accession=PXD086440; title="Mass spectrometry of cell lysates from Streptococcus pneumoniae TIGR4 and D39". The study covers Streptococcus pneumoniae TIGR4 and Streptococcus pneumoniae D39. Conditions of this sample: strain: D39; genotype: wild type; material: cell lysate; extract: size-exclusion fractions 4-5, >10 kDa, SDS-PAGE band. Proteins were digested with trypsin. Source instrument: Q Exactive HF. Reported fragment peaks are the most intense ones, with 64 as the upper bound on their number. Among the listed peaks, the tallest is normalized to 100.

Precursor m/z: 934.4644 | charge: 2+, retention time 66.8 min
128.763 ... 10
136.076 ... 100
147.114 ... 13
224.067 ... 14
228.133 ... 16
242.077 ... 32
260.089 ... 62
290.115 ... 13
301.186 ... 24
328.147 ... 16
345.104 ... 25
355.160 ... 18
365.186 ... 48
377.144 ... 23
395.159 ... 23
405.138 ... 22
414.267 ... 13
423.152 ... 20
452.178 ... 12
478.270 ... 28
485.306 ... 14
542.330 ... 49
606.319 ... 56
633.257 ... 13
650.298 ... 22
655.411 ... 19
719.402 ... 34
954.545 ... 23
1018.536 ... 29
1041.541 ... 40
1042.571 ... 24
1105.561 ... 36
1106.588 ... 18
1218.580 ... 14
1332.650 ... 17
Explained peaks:
147.114: y1 +K
365.186: y3 +M[+15.9949]A
478.270: y4 +I
606.319: y6 +GA
719.402: y7 +I
1018.536: y10 +GNQ
1105.561: y11 +S
260.089: b3 +DGS
423.152: b4 +Y
301.186: y3-CH4SO
485.306: y5-CH4SO
542.330: y6-CH4SO
655.411: y7-CH4SO
242.077: b3-H2O
405.138: b4-H2O
633.257: b6-NH3
395.159: a4
228.133: internal-LN
136.076: imm(Y)
Call: DGSYLNLSGNQIGAIM[+15.9949]AK
Match probability: 0.99
PTMs: oxidation on M16
Formula: C79H130N22O28S
Mass error: -0.2 ppm
Share of listed intensity explained: 68%
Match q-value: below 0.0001
Protein: Phosphoglucomutase (pgm, A0A0H2ZN08)
Location: 317-334
Measured neutral mass: 1866.914 Da
Residues the ladder does not order: D1-S3, L5-L7, G9-Q11, G13-A14, M16-A17